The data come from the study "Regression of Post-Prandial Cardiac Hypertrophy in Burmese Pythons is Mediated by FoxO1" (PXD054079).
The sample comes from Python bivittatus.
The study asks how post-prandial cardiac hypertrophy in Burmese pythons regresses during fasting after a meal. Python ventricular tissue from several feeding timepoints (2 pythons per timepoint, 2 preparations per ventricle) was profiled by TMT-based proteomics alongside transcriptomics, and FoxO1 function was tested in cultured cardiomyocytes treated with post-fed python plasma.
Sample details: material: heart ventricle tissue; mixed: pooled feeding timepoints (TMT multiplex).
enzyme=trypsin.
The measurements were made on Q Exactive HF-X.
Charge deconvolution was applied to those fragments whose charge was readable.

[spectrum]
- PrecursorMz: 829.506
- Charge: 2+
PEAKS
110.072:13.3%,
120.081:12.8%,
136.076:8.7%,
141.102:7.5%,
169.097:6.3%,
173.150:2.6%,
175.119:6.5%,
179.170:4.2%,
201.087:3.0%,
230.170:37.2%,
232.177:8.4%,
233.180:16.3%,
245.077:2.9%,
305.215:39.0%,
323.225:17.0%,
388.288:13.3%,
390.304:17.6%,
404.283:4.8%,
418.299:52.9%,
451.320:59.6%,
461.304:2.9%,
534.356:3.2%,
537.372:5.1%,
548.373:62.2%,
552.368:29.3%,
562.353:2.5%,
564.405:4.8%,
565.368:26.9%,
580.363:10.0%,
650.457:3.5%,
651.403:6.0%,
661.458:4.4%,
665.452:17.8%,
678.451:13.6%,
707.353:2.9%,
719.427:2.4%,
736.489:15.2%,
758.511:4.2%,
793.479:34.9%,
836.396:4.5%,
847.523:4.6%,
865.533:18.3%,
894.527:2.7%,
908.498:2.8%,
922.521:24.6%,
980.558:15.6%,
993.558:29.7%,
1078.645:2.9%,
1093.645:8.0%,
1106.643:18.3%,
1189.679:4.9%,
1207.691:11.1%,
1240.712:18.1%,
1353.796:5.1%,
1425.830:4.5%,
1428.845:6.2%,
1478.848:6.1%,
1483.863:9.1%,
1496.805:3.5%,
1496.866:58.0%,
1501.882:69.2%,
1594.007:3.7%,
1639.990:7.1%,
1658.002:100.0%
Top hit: [TMTpro]-LFLDEALTK[TMTpro] - 99%
Modified residues: a TMTpro tag on the N-terminus and a TMTpro tag on K9 | Molecular formula: C65[13C]14H130N12[15N]4O21 | Calculated monoisotopic mass: 1656.9948 Da | Explained intensity: 58% | Backbone bonds with an ion: 8 of 8 | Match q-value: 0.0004 | Species: Python bivittatus | Precursor neutral mass: 1656.997 Da | Order not shown by the fragments: none
Fragment matches:
  451.320 y1
  552.368 y2
  665.452 y3
  736.489 y4
  865.533 y5
  980.558 y6
  1093.645 y7
  1240.712 y8
  418.299 b1
  565.368 b2
  678.451 b3
  793.479 b4
  922.521 b5
  993.558 b6
  1106.643 b7
  1207.691 b8
  534.356 y2-H2O
  847.523 y5-H2O
  1189.679 b8-H2O
  390.304 a1
  537.372 a2
  650.457 a3
  894.527 a5
  1078.645 a7
  1658.002 prec
  201.087 int(EA)
  245.077 int(DE)
  120.081 imm(F)
  305.215 whole tag